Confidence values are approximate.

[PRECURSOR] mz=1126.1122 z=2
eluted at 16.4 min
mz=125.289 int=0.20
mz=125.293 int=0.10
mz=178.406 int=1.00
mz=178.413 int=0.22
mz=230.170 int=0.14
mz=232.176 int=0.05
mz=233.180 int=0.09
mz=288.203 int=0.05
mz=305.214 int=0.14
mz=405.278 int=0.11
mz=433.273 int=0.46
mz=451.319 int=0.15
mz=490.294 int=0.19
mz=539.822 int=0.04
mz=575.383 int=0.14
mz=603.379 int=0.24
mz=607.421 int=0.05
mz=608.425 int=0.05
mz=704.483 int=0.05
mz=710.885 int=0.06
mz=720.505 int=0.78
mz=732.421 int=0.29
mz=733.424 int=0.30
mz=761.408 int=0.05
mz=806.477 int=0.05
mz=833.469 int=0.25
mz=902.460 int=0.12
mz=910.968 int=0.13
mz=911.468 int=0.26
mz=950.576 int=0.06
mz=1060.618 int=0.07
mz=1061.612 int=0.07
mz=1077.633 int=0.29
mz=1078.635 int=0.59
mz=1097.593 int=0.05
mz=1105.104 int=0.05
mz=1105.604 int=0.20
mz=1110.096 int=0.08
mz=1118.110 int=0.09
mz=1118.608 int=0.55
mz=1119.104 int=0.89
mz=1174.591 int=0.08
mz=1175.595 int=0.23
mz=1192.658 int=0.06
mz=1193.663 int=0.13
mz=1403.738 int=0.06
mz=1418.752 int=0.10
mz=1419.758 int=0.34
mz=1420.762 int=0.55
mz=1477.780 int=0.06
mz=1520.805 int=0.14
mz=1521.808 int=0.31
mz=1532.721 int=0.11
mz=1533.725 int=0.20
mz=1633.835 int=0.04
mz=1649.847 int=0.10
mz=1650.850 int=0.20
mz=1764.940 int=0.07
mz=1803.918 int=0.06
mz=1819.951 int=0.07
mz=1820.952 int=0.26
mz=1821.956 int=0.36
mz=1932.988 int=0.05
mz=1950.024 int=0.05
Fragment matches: y1 +K[TMTpro] 451.319; y2 +R 607.421; y3 +L 720.505; y6 +QND 1077.633; y7 +D 1192.658; y9 +PE 1418.752; b1 +[TMTpro]-Q 433.273; b2 +G 490.294; b3 +I 603.379; b4 +E 732.421; b5 +T 833.469; b8 +PED 1174.591; a1 405.278; a3 575.383; intact tag 305.214
Assignment: [TMTpro]-QGIETPEDQNDLRK[TMTpro] (firm, 99%)
Chemical formula: C83[13C]14H161N23[15N]4O33; Monoisotopic mass: 2250.2101 Da; Precursor error: -0.1 ppm; Matched intensity: 27%; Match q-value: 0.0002; From protein: Splicing factor 1 (SF1, Q15637); Species: Homo sapiens; Neutral mass: 2250.210 Da

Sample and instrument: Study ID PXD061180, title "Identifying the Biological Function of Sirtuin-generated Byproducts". The sample comes from Homo sapiens. The protease here was trypsin. Which instrument and fragmentation? Orbitrap Fusion Lumos and HCD.